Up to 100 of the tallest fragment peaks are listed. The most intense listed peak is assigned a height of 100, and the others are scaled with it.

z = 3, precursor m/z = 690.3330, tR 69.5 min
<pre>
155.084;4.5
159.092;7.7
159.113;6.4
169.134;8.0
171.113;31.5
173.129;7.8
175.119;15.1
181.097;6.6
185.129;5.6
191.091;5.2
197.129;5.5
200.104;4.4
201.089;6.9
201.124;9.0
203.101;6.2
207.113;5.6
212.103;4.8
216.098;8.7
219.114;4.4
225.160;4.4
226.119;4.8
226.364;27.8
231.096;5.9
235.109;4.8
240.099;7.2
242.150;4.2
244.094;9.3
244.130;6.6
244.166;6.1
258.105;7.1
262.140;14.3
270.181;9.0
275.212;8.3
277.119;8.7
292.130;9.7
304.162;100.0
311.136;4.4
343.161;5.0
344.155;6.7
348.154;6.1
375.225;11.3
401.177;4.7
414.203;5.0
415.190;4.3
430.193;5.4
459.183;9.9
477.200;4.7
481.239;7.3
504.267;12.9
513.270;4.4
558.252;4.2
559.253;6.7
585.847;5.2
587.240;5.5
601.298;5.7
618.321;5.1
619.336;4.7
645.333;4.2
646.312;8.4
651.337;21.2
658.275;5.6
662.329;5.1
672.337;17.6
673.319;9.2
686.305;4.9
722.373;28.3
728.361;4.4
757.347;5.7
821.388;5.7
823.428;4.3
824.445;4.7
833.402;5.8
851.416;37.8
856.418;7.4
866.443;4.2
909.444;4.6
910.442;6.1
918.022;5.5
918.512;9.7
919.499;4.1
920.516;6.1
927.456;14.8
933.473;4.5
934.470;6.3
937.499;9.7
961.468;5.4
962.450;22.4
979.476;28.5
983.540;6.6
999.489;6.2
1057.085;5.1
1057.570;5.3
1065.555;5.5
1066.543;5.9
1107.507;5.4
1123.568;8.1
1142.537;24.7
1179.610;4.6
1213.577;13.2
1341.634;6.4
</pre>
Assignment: GIVDQSQQAYQEAFEIS(fo)K - 90%
Chemical formula: C90H137N23O33 | Calculated monoisotopic mass: 2067.9749 Da | Precursor mass error: +1.1 ppm | Matched intensity: 39% | Bonds covered: 13 of 17 | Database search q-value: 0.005 | Protein match: 14-3-3 protein zeta/delta (YWHAZ, P63104) | Protein's organism: Homo sapiens | Neutral mass: 2067.977 Da
What each peak is:
m/z 171.113: b2
m/z 244.130: y2-H2O
m/z 262.140: y2
m/z 270.181: b3
m/z 343.161: internal-VDQ
m/z 344.155: internal-QSQ
m/z 348.154: internal-EAF
m/z 375.225: y3
m/z 430.193: internal-VDQS
m/z 459.183: internal-DQSQ
m/z 477.200: internal-EAFE
m/z 481.239: y8-H2O 2+
m/z 504.267: y4
m/z 513.270: b5
m/z 651.337: y5
m/z 722.373: y6
m/z 728.361: b7
m/z 833.402: y7-H2O
m/z 851.416: y7
m/z 856.418: b8
m/z 909.444: b9-H2O
m/z 927.456: b9
m/z 961.468: y8-H2O
m/z 962.450: y8-NH3
m/z 979.476: y8
m/z 1142.537: y9
m/z 1213.577: y10
m/z 1341.634: y11

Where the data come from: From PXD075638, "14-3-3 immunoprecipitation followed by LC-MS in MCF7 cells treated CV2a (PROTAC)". Sampled organism(s): Homo sapiens. The sample: strain: MCF7; material: cells; extract: pan-14-3-3 immunoprecipitation. Digestion of the proteins employed trypsin. Fragmentation by HCD; spectra measured on Orbitrap Exploris 480.